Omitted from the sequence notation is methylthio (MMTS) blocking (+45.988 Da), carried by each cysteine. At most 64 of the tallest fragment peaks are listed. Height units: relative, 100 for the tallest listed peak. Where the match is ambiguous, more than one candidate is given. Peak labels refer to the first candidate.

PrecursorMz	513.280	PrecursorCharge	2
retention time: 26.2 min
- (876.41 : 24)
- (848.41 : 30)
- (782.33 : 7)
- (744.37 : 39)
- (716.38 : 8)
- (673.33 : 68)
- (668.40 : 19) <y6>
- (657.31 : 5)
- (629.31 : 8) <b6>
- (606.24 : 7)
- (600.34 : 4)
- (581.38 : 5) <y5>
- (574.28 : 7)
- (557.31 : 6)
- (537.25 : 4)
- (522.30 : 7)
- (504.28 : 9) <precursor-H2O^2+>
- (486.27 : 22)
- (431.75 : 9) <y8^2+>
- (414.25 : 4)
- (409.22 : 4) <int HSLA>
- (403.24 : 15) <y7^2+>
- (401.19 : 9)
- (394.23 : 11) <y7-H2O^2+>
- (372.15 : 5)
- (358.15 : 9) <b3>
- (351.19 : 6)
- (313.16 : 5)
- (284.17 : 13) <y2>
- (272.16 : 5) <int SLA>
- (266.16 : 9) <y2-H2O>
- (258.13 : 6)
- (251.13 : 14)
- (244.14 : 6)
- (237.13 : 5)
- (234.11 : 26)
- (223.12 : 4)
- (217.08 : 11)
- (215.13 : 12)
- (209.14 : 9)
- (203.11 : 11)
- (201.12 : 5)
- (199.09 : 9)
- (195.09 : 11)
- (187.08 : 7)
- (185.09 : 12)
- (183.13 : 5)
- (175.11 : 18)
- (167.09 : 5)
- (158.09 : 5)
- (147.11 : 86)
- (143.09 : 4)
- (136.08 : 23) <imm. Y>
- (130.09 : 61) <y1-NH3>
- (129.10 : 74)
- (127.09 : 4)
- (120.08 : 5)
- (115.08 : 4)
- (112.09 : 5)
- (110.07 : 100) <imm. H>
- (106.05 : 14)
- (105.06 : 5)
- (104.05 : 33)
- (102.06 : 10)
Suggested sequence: YGHSLALHK (confident)
Elemental formula: C47H72N14O12; Monoisotopic mass: 1024.5454 Da; Backbone bonds with an ion: 6 of 8; Source protein: Attractin (ATRN, A0A8V0ZBQ2); Measured neutral mass: 1024.545 Da; Stretches of unproven order: L5-A6, H8-K9

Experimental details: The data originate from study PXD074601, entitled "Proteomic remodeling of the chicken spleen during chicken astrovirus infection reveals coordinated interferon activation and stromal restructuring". The sample was sourced from Gallus gallus. The digesting enzyme was trypsin. Instrument of acquisition: Q Exactive.